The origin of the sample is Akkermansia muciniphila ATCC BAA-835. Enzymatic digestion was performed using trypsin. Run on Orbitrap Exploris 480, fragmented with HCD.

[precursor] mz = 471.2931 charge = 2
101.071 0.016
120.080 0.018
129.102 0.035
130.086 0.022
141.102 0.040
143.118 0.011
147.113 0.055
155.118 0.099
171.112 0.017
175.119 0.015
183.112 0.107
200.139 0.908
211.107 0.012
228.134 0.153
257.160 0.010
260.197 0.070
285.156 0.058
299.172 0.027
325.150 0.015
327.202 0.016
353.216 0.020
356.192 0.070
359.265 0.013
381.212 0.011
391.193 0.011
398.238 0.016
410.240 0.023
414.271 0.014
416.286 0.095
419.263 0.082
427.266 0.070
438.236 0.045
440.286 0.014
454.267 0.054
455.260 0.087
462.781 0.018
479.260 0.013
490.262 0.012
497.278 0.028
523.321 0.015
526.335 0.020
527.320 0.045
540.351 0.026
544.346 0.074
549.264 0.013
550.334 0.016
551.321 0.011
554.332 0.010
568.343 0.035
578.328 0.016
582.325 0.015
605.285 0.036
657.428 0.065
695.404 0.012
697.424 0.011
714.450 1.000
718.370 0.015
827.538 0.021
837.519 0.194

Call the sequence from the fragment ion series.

The 2+ precursor ion, m/z 471.2931, has neutral mass 940.572 Da.

Beginning at water plus a proton (19.018), read the y ions from the C-terminus:
y1 147.113: +128.095 = K
y2 260.197: +113.084 = L/I
y3 359.265: +99.068 = V
y4 416.286: +57.021 = G
y5 544.346: +128.060 = Q
y6 657.428: +113.082 = L/I
y7 714.450: +57.022 = G
y8 827.538: +113.088 = L/I
What remains between the final y ion and the whole peptide (MH+)? 114.04 = N

b series | from N-terminus | start H+ (1.007):
b2 228.134: +227.127 = possibly A + R, or L/I + N, or Q + V
b3 285.156: +57.022 = G
b4 398.238: +113.082 = L/I

This spectrum was matched to NIGLQGVLK, which has a computed mass of 940.571 Da. Caveat: nothing in these steps tells L from I.

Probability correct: 0.99
Peaks accounted for: 101.071 (Imm-Q) | 129.102 (y1-H2O) | 130.086 (y1-NH3) | 143.118 (int(IG-CO)) | 147.113 (y1) | 171.112 (int(IG)) | 200.139 (a2) | 211.107 (b2-NH3) | 228.134 (b2) | 257.160 (a3) | 260.197 (y2) | 285.156 (b3) | 299.172 (int(GLQ)) | 356.192 (int(GLQG)) | 359.265 (y3) | 381.212 (b4-NH3) | 398.238 (b4) | 414.271 (y8²⁺) | 416.286 (y4) | 462.781 (parent-NH3²⁺) | 527.320 (y5-NH3) | 544.346 (y5) | 657.428 (y6) | 697.424 (y7-NH3) | 714.450 (y7) | 827.538 (y8)